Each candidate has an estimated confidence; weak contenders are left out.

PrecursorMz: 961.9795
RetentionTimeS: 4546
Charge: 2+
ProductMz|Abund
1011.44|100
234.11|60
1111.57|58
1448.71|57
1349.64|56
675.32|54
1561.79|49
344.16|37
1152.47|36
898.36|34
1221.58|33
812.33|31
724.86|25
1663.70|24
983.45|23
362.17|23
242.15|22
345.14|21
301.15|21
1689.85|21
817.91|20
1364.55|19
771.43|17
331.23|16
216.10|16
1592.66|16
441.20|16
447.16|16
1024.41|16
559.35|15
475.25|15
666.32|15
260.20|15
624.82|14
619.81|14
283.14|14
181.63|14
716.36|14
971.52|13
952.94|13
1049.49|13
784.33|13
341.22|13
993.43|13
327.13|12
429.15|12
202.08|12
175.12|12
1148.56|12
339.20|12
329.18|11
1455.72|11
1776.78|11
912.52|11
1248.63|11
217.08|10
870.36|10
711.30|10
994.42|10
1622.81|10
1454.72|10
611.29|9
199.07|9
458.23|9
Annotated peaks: 234.11 -> y2 | 362.17 -> y3 | 475.25 -> y4 | 912.52 -> y8 | 1622.81 -> y14 | 202.08 -> b2 | 301.15 -> b3 | 898.36 -> b8 | 1011.44 -> b9 | 1221.58 -> b11 | 611.29 -> b11++ | 1349.64 -> b12 | 675.32 -> b12++ | 1448.71 -> b13 | 724.86 -> b13++ | 1561.79 -> b14 | 1689.85 -> b15 | 216.10 -> y2-H2O | 217.08 -> y2-NH3 | 344.16 -> y3-H2O | 345.14 -> y3-NH3 | 458.23 -> y4-NH3 | 283.14 -> b3-H2O | 993.43 -> b9-H2O | 994.42 -> b9-NH3 | 666.32 -> b12-H2O++ | 870.36 -> a8 | 983.45 -> a9 | 242.15 -> int(LQ) | 329.18 -> int(LQS) | 339.20 -> int(PLQ) | 341.22 -> int(LQV)
Candidate sequences:
* NSVSEEDHLPLQVLQSQ	99%
Modifications: none | Theoretical neutral mass: 1921.9381 Da | Precursor mass error: +3.3 ppm | Share of listed intensity explained: 61% | Cleavages seen: 9 of 16

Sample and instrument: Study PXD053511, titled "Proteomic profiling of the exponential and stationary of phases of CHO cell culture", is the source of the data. Organism: Cricetulus griseus. Sample details: strain: CHO-K1GS (non-antibody producing); material: cell pellet; medium: CD FortiCHO with 4 mM L-glutamine; treatment: cycloheximide before harvest; dose: 100 µg/ml for 5 min; time: 96 h (exponential phase). Peptides were generated by digestion with trypsin. The fragmentation method was HCD, and the measurements were made on Orbitrap Eclipse.